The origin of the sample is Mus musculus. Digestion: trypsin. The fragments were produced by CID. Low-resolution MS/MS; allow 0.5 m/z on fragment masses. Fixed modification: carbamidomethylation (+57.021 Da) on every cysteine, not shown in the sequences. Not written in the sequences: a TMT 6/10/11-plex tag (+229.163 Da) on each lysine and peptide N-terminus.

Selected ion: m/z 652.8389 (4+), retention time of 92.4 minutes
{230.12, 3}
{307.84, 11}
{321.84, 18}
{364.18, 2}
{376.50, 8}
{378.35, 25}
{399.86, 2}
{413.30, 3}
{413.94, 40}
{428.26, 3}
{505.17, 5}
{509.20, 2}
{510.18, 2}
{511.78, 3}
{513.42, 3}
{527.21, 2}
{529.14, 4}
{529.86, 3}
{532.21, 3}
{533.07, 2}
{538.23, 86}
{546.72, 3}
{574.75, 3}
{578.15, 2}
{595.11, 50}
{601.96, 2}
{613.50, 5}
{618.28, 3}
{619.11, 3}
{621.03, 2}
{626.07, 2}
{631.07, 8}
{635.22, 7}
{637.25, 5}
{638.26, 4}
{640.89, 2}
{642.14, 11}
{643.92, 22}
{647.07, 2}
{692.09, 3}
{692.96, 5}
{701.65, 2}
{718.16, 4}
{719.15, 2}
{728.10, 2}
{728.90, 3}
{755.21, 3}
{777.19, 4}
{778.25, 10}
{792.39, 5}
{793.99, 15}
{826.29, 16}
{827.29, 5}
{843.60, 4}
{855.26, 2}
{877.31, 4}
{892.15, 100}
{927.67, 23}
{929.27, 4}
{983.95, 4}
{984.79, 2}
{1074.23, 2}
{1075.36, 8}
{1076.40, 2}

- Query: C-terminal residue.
  The residue is arginine (R).

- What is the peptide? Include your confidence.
  QFHLAPVMDDAEVAHWFLPR (confidence 99%)

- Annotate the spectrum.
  [(532.21, "y4"), (718.16, "y5"), (855.26, "y6"), (793.99, "y13²⁺"), (892.15, "y15²⁺"), (595.11, "y15³⁺"), (927.67, "y16²⁺"), (983.95, "y17²⁺"), (505.17, "b2"), (642.14, "b3"), (321.84, "b3²⁺"), (755.21, "b4"), (378.35, "b4²⁺"), (826.29, "b5"), (413.94, "b5²⁺"), (792.39, "b12²⁺"), (877.31, "b14²⁺"), (631.07, "b15³⁺"), (719.15, "y5+i"), (827.29, "b5+i")]

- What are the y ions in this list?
  y4, y5, y6, y13, y15, y16 and y17.